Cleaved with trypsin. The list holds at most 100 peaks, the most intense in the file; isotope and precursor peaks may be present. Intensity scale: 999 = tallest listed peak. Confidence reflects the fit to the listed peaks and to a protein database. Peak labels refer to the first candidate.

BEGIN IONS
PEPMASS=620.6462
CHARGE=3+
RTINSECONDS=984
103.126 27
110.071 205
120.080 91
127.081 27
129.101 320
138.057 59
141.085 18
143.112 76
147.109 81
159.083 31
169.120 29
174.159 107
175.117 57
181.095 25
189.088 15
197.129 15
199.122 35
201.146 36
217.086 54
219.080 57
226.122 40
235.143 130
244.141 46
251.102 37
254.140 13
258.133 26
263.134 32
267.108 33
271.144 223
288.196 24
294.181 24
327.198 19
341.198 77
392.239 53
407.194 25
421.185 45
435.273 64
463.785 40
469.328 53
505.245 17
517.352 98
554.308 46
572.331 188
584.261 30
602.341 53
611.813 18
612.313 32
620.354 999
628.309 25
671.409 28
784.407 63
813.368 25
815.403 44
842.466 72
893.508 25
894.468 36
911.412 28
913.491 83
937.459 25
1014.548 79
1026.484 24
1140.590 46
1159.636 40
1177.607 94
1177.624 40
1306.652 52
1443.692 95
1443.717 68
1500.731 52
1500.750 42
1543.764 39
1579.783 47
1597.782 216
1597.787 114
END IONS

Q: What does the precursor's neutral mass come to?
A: Taking the proton mass 1.00728 off the m/z and then multiplying by 3 gives 1858.917 Da.

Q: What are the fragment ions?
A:
y1 +R: 175.117
y3 +FI: 435.273
y4 +H: 572.331
y5 +V: 671.409
y7 +GN: 842.466
y8 +A: 913.491
y9 +T: 1014.548
y10 +Y: 1177.607
y11 +E: 1306.652
y12 +H: 1443.717
y13 +G: 1500.731
y14 +P: 1597.787
y14-H2O: 1579.783
a2: 235.143
int. PGHE: 421.185
immonium H: 110.071
immonium F: 120.080

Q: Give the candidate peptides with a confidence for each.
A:
1) VYPGHEYTAGNVHFIR (0.99)

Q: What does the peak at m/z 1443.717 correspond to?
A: mz=1443.717; ion=y12; description=the last 12 residues (HEYTAGNVHFIR), charge 1+